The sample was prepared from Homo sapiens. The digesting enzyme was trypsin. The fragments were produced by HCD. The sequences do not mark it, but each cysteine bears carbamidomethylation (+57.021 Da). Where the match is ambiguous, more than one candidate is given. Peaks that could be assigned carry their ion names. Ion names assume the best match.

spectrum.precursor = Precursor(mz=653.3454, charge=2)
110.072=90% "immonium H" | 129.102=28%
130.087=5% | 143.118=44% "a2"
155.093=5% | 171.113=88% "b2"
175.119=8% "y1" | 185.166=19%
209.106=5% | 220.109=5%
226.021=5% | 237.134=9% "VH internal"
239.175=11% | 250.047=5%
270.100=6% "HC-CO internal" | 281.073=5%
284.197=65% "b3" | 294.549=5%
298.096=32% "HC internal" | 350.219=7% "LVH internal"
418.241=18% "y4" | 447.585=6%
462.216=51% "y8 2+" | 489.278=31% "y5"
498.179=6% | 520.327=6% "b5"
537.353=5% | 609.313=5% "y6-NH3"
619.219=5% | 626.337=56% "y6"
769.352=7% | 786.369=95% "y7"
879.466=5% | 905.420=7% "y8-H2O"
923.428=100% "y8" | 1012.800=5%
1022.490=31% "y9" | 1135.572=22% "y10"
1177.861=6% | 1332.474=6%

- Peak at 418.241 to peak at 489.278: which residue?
  The peaks are 71.037 apart, matching alanine (A) with residue mass 71.037.

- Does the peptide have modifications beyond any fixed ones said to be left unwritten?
  No, none.

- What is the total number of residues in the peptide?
  Peptide length = 12 residues.

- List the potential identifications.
  1. AVLVHCHAGVSR: firm

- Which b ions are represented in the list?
  b2, b3 and b5.

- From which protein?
  Dual specificity protein phosphatase 12 (DUSP12, Q9UNI6), residues 110 to 121.

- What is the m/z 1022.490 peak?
  The peak at m/z 1022.490 comes from y9, that is, the last 9 residues (VHCHAGVSR), charge 1+.

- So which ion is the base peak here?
  At m/z 923.428 the ion is y8, which denotes the last 8 residues (HCHAGVSR), charge 1+.